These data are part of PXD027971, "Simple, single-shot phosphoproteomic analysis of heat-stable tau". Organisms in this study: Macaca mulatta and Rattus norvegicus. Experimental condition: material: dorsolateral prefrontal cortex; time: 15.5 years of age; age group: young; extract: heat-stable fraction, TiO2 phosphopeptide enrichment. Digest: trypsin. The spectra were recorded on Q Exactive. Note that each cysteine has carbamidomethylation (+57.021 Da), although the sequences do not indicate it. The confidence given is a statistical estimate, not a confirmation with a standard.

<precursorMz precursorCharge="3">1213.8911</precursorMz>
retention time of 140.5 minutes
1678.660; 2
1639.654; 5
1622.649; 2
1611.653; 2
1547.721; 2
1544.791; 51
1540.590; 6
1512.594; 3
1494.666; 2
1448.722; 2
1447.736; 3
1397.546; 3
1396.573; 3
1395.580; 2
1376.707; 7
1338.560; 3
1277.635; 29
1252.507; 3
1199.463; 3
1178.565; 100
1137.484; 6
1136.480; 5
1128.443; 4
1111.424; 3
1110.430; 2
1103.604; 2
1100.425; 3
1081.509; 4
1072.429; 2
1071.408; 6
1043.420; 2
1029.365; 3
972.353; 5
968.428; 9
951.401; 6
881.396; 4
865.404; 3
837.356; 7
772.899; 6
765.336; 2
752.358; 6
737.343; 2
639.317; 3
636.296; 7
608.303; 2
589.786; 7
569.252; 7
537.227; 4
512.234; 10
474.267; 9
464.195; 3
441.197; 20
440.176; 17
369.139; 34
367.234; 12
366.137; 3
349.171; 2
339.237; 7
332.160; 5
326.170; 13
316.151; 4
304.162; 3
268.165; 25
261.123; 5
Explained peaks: 304.162 -> y2 +ER, 474.267 -> y4 +AV, 752.358 -> y6 +YD, 881.396 -> y7 +E, 441.197 -> y7 2+, 1081.509 -> y9 +LS, 1178.565 -> y10 +P, 589.786 -> y10 2+, 1277.635 -> y11 +V, 639.317 -> y11 2+, 1376.707 -> y12 +V, 1447.736 -> y13 +A, 1544.791 -> y14 +P, 772.899 -> y14 2+, 968.428 -> b9, 369.139 -> b3-NH3, 440.176 -> b4-NH3, 537.227 -> b5-NH3, 636.296 -> b6-NH3, 765.336 -> b7-NH3, 951.401 -> b9-NH3, 268.165 -> internal-APV, 326.170 -> internal-PVE, 367.234 -> internal-VPAV, 512.234 -> internal-PVEDA, 569.252 -> internal-PVEDAG
Proposed peptides:
1. QEQAPVEDAGPAGANEDDSDVPAVVPLSEYDAVER, 0.90
Modifications: none; Molecular formula: C153H235N41O62; Monoisotopic mass: 3638.6496 Da; Precursor error: +0.5 ppm; Matched intensity: 75%; Precursor neutral mass: 3638.651 Da; Order taken from the database: Q1-A9, G10-V21, L27-S28, Y30-D31, A32-V33, E34-R35